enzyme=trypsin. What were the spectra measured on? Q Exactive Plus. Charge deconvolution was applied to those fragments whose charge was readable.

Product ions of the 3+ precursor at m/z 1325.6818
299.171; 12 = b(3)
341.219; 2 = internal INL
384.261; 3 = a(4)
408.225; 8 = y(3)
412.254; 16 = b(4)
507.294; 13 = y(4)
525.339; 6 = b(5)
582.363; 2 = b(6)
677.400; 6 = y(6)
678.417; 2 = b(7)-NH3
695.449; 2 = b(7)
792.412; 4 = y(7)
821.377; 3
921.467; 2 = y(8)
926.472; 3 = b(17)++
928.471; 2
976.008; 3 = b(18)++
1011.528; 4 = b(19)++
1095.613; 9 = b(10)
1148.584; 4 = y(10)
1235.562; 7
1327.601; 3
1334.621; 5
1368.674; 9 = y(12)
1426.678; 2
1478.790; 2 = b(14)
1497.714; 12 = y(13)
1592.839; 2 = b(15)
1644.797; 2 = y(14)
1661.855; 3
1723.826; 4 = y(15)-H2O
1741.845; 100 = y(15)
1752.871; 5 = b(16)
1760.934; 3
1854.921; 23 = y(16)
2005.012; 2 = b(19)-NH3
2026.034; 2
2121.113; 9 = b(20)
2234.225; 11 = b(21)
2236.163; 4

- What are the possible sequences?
  AINLLGLEDRPTGQNC[Carbamidomethyl]VVAVLPFEGYNIEDAVVFNK
Estimated probability: 99%